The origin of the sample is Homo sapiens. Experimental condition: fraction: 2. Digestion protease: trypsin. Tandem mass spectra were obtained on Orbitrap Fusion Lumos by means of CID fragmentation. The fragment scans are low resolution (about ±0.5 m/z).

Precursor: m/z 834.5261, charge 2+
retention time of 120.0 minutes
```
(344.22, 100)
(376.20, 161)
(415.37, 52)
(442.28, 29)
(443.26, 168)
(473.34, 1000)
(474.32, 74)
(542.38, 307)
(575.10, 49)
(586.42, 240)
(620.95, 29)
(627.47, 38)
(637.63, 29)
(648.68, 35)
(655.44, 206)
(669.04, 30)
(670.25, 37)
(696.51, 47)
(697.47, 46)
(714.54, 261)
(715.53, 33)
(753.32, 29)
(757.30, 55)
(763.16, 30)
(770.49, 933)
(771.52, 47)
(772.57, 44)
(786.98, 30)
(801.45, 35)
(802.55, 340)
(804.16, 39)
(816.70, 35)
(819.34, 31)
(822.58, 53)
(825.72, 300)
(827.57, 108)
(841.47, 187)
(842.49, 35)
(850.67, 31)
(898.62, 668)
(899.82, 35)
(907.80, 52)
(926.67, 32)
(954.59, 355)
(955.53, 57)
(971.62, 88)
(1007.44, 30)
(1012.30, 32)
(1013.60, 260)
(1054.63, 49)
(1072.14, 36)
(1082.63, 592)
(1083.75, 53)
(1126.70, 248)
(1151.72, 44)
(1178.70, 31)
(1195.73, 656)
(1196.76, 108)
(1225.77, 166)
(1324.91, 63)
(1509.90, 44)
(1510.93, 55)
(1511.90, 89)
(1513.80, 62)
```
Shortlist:
1) [TMT6plex]-NVVLDALQLPK[TMT6plex] - 99%
Formula: C71[13C]8H136N16[15N]2O20 | Mass error: -0.7 ppm | Share of listed intensity explained: 83% | Bonds covered: 10 of 10 | Protein: F-box/LRR-repeat protein 18 (FBXL18, Q96ME1) | Species: Homo sapiens | Residues whose order the peaks leave open: none
Peak identities:
473.34: y2
770.49: b5
898.62: y6
1195.73: b9
1082.63: b8
954.59: b7
542.38: b3
825.72: p-H2O^2
714.54: y4
1013.60: y7
1126.70: y8
586.42: y3
655.44: b4
841.47: b6
443.26: b2
1225.77: y9
376.20: y1
1196.76: b9 13C
827.57: y5
344.22: b1
474.32: y2 13C
1324.91: y10
955.53: b7 13C
1083.75: b8 13C
415.37: a2
1054.63: a8
771.52: b5 13C
696.51: y4-H2O
627.47: a4
842.49: b6 13C
715.53: y4 13C
926.67: a7
1178.70: b9-NH3